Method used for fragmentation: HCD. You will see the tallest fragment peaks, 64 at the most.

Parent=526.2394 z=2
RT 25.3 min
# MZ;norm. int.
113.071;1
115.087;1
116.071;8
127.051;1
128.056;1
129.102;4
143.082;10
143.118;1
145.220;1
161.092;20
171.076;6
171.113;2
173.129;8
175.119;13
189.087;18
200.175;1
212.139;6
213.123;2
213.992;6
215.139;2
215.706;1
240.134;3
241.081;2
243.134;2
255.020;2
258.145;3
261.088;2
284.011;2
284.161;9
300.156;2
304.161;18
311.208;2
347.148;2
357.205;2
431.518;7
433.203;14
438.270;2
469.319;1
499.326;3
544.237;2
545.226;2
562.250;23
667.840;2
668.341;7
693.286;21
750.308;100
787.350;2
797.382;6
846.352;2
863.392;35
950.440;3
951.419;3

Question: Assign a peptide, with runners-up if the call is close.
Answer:
1. TSLGMEEER (firm)

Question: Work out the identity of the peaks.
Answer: 750.308: y6, 863.392: y7, 562.250: y4, 693.286: y5, 161.092: a2, 189.087: b2, 304.161: y2, 433.203: y3, 175.119: y1, 284.161: b3-H2O, 171.076: b2-H2O, 258.145: int SLG, 240.134: int SLG-H2O, 544.237: y4-H2O, 171.113: int LG, 261.088: int ME, 347.148: y5^2+, 143.118: int LG-CO

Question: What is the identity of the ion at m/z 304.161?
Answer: Peak at m/z 304.161, assigned y2: the last 2 residues (ER), charge 1+.

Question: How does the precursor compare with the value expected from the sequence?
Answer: Calculated m/z: 526.2399; error: -0.9 ppm.